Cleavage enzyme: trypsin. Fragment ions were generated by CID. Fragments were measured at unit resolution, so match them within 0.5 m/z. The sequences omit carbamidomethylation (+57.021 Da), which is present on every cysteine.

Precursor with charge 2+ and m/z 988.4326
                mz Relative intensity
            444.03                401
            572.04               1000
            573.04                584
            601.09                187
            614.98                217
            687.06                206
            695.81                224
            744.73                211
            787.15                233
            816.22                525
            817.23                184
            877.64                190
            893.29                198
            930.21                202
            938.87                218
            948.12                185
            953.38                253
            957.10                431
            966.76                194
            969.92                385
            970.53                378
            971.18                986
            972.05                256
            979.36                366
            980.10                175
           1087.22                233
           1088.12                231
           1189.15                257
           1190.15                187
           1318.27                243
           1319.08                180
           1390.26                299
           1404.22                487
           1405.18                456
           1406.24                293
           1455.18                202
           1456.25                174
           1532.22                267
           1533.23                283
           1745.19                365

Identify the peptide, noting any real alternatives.
1) FGQTSHETTGGWDGAPDGR (prob. 0.99)

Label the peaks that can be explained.
| m/z | ion |
|---|---|
| 572.04 | y6 |
| 971.18 | b9-18 |
| 1404.22 | b13 |
| 1405.18 | b13 iso1 |
| 444.03 | y4 |
| 979.36 | parent-18^2 |
| 1533.23 | b15 iso1 |
| 1532.22 | b15 |
| 1189.15 | y12 |
| 972.05 | b9-18 iso1 |
| 1318.27 | y13 |
| 787.15 | b7 |
| 687.06 | y7 |
| 930.21 | y9 |
| 1455.18 | y14 |
| 1190.15 | y12 iso1 |
| 1319.08 | y13 iso1 |
| 980.10 | parent-17^2 |
| 1456.25 | y14 iso1 |

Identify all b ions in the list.
b7, b13 and b15.

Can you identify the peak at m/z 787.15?
Identity of m/z 787.15: b7 - the first 7 residues (FGQTSHE), charge 1+.

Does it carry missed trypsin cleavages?
None were missed.

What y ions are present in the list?
y4, y6, y7, y9, y12, y13 and y14.